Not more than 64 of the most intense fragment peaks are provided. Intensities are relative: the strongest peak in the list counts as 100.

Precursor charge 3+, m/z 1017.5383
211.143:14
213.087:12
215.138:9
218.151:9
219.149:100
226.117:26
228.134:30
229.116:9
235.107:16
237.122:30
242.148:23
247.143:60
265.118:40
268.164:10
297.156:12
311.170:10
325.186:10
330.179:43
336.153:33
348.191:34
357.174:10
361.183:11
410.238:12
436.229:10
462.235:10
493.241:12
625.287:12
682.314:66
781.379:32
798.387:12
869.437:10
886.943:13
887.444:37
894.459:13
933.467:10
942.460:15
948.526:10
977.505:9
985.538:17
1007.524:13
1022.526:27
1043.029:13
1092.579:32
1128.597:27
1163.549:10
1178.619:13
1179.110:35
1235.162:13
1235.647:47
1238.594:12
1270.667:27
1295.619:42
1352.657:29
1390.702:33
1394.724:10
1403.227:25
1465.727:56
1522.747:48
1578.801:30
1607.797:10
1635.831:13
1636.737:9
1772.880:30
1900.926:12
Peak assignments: 361.183 [y3], 625.287 [y5], 682.314 [y6], 781.379 [y7], 894.459 [y8], 1022.526 [y9], 1238.594 [y11], 1295.619 [y12], 1465.727 [y14], 1578.801 [y15], 1772.880 [y16], 886.943 [y16²⁺], 1900.926 [y17], 1007.524 [y18²⁺], 1043.029 [y19²⁺], 1092.579 [y20²⁺], 1178.619 [y22²⁺], 1235.162 [y23²⁺], 1270.667 [y24²⁺], 247.143 [b2], 348.191 [b3], 1390.702 [y13-H2O], 942.460 [y17-NH3²⁺], 330.179 [b3-H2O], 493.241 [b4-H2O], 948.526 [b9-H2O], 219.149 [a2], 215.138 [int LT], 228.134 [int GLG], 235.107 [int YA], 237.122 [int TY-CO], 242.148 [int LQ], 265.118 [int TY], 336.153 [int TYA], 357.174 [int DQL], 436.229 [int LQH(+57.02)]
Assignment: FVTYALTAVALQH(+57.02)LGLGTDQLVGTYGER (60%); or FVTYALTAVALQHLGLGTD(+57.02)QLVGTYGER (10%)
These differ only in where the modification sits.

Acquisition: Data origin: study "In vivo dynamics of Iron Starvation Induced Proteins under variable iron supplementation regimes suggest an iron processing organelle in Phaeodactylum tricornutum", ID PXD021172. The origin of the sample is Phaeodactylum tricornutum. Conditions of this sample: material: cells. Protein digestion was performed with trypsin. The mass spectrometer used for acquisition was Q Exactive Plus.